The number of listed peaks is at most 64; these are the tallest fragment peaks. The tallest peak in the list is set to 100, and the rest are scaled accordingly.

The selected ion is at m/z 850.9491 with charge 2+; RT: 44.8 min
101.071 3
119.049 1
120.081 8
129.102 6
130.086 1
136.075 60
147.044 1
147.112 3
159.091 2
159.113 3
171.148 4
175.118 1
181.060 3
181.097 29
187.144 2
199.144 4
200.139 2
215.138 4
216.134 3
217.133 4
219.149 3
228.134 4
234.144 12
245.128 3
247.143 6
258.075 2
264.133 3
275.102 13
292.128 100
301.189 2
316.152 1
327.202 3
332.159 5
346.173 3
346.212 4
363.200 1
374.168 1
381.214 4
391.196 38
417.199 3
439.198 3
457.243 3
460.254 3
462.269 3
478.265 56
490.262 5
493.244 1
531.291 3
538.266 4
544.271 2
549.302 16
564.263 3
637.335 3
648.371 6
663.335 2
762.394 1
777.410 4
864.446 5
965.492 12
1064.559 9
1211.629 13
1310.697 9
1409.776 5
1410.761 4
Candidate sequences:
1. YQVVFVTSEVAPFSK (99%)
Elemental formula: C81H121N17O23; Theoretical neutral mass: 1699.8821 Da; Precursor error: +0.9 ppm; Matched intensity: 86%; Cleavages seen: 13 of 14; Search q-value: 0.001; Protein: Granule-bound starch synthase 1, chloroplastic/amyloplastic (PCOR1329_LOCUS4102, A0ABN9PNY6); Position in protein: 309-323; Neutral mass: 1699.884 Da
Marked peaks:
101.071 3 immonium Q
119.049 1 ?
120.081 8 immonium F
129.102 6 y1-H2O
130.086 1 y1-NH3
136.075 60 immonium Y
147.044 1 ?
147.112 3 y1
159.091 2 ?
159.113 3 ?
171.148 4 internal VV-CO
175.118 1 ?
181.060 3 ?
181.097 29 ?
187.144 2 ?
199.144 4 internal VV
200.139 2 internal QV-CO
215.138 4 ?
216.134 3 y2-H2O
217.133 4 internal PF-CO
219.149 3 internal VF-CO
228.134 4 internal QV
234.144 12 y2
245.128 3 internal PF
247.143 6 internal VF
258.075 2 ?
264.133 3 a2
275.102 13 b2-NH3
292.128 100 b2
301.189 2 ?
316.152 1 internal SEV
327.202 3 internal QVV
332.159 5 internal PFS
346.173 3 ?
346.212 4 internal VVF
363.200 1 a3
374.168 1 b3-NH3
381.214 4 y3
391.196 38 b3
417.199 3 internal VTSE
439.198 3 ?
457.243 3 ?
460.254 3 y4-H2O
462.269 3 a4
478.265 56 y4
490.262 5 b4
493.244 1 ?
531.291 3 y5-H2O
538.266 4 ?
544.271 2 ?
549.302 16 y5
564.263 3 ?
637.335 3 b5
648.371 6 y6
663.335 2 ?
762.394 1 ?
777.410 4 y7
864.446 5 y8
965.492 12 y9
1064.559 9 y10
1211.629 13 y11
1310.697 9 y12
1409.776 5 y13
1410.761 4 ?

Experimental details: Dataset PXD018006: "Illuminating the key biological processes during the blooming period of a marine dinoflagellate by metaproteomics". The sample under study is from Prorocentrum donghaiense. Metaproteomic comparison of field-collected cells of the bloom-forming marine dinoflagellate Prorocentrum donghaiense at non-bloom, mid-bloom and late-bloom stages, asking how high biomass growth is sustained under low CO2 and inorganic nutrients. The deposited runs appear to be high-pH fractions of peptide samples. The sample: material: cells (field phytoplankton); setting: coastal sea, dinoflagellate bloom area; extract: tryptic peptides, high-pH reversed-phase fraction. Digested with trypsin. Note that the data were acquired on Q Exactive HF with HCD fragmentation.